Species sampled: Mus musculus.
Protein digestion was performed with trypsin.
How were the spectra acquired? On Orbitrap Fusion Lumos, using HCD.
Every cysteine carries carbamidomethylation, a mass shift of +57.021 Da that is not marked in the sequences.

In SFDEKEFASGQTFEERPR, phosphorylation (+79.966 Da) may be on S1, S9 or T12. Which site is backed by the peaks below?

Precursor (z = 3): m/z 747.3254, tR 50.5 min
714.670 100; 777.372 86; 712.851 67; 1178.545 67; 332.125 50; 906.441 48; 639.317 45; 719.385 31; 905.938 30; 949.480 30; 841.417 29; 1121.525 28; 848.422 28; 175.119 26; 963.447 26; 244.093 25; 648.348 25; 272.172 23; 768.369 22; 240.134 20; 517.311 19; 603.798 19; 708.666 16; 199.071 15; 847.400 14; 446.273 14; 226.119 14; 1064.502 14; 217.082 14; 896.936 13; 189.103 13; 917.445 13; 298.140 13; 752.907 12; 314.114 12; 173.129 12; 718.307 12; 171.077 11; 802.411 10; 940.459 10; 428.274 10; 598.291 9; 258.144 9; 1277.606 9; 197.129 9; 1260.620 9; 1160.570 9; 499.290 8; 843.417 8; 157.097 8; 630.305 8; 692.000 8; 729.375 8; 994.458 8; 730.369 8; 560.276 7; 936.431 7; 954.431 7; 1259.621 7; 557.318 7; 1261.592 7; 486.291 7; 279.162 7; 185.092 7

Localized to S1: S(+79.97)FDEKEFASGQTFEERPR. A fit to y11²⁺ at 639.317, y12²⁺ at 712.851 and y13²⁺ at 777.372 is obtained with S1 and not with S9. Evidence: y11²⁺ at 639.317, y12²⁺ at 712.851 and y13²⁺ at 777.372. Fits S1. Does not fit T12.

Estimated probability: 0.99
Fragment matches:
m/z 175.119: y1
m/z 272.172: y2
m/z 428.274: y3
m/z 557.318: y4
m/z 279.162: y4²⁺
m/z 560.276: y9²⁺
m/z 603.798: y10²⁺
m/z 639.317: y11²⁺
m/z 712.851: y12²⁺
m/z 777.372: y13²⁺
m/z 841.417: y14²⁺
m/z 905.938: y15²⁺
m/z 963.447: y16²⁺
m/z 917.445: y7-NH3
m/z 1259.621: y11-H2O
m/z 630.305: y11-H2O²⁺
m/z 768.369: y13-H2O²⁺
m/z 896.936: y15-H2O²⁺
m/z 332.125: b3-H3PO4
m/z 718.307: b6-H3PO4
m/z 714.670: precursor-H3PO4³⁺
m/z 240.134: int(EK-H2O)
m/z 258.144: int(EK)
m/z 906.441: y15²⁺ M+1
m/z 1260.620: y11-H2O M+1